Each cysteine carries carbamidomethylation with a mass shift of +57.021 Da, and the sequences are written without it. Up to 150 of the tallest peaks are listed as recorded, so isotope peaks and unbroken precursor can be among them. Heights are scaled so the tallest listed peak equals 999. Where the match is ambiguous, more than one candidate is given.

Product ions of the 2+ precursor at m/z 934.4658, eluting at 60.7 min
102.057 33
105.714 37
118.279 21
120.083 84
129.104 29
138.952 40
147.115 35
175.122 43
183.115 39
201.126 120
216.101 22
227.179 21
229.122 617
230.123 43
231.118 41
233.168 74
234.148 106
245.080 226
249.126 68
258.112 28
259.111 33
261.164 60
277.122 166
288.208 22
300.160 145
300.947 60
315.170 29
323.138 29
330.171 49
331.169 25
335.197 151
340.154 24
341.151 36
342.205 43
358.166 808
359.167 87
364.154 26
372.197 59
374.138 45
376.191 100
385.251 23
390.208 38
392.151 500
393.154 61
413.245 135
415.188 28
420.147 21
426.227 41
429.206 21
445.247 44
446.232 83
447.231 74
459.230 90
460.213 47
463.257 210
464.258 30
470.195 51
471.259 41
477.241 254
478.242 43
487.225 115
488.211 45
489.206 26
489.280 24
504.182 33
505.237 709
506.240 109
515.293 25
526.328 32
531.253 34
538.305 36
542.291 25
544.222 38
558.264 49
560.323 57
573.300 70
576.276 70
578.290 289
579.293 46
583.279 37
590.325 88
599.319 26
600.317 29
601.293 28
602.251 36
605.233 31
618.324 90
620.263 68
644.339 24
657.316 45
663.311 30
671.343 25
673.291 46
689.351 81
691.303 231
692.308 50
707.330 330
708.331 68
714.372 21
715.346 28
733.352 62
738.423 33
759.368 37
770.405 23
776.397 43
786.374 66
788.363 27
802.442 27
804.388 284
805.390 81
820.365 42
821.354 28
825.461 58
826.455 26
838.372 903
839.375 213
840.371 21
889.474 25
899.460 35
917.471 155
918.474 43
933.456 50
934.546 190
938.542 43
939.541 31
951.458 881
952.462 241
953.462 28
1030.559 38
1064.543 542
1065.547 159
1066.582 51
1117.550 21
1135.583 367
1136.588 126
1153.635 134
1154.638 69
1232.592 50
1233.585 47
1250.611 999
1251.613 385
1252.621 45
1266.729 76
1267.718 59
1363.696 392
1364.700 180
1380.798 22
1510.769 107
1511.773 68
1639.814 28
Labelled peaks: 102.057 immonium E, 120.083 immonium F, 129.104 y1-H2O, 147.115 y1, 201.126 a2, 227.179 internal LI, 229.122 b2, 230.123 b2 isotope, 233.168 internal FI-CO, 234.148 y2, 245.080 internal DE, 249.126 internal EF-CO, 259.111 internal EF-H2O, 261.164 internal FI, 277.122 internal EF, 300.160 internal IDA, 330.171 a3, 335.197 y3, 340.154 b3-H2O, 358.166 b3, 359.167 b3 isotope, 372.197 internal EFI-H2O, 374.138 internal DEF-H2O, 376.191 internal FID, 390.208 internal EFI, 392.151 internal DEF, 393.154 internal DEF isotope, 413.245 internal IDAL, 445.247 y4-H2O, 446.232 y4-NH3, 447.231 internal FIDA, 463.257 y4, 464.258 y4 isotope, 477.241 a4, 478.242 a4 isotope, 487.225 b4-H2O, 489.206 internal IMED, 504.182 internal MEDQ, 505.237 b4, 506.240 b4 isotope, 578.290 y5, 579.293 y5 isotope, 590.325 a5, 600.317 b5-H2O, 618.324 b5, 707.330 y6, 708.331 y6 isotope, 715.346 b6-H2O, 733.352 b6, 776.397 a7, 786.374 b7-H2O, 804.388 b7, 805.390 b7 isotope, 820.365 y7-H2O, 821.354 y7-NH3, 838.372 y7, 839.375 y7 isotope, 889.474 a8, 899.460 b8-H2O, 917.471 b8, 918.474 b8 isotope, 951.458 y8, 952.462 y8 isotope, 953.462 y8 2nd isotope, 1030.559 b9, 1064.543 y9, 1065.547 y9 isotope, 1135.583 y10, 1136.588 y10 isotope, 1232.592 y11-H2O, 1250.611 y11, 1251.613 y11 isotope, 1252.621 y11 2nd isotope, 1363.696 y12, 1364.700 y12 isotope, 1510.769 y13, 1511.773 y13 isotope, 1639.814 y14
Likeliest peptide: IDEFIDALIMEDQTSK [very strong]
Modifications: none | Molecular formula: C81H130N18O30S | Calculated mass: 1866.8921 Da | Error: +13.4 ppm | Cleavages seen: 14 of 15 | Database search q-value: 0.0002 | Species: Brochothrix thermosphacta | Neutral mass: 1866.917 Da | Order not fixed by the main ion series: I1-D2
Apparently also in the isolation window: ETQELLSQLSSLSYIR, charge 2, m/z 934.01; its peaks: 175.122 y1, 288.208 y2, 538.305 y4, 601.293 b5, 714.372 b6, 738.423 y6, 825.461 y7, 938.542 y8, 1153.635 y10, 1266.729 y11

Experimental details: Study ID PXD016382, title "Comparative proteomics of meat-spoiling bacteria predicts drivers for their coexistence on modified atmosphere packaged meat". Sample details: material: bacterial cells; medium: meat simulation medium; time: exponential growth phase. Peptides were produced with trypsin as the protease. MS2 spectra: HCD, acquired on Q Exactive HF-X.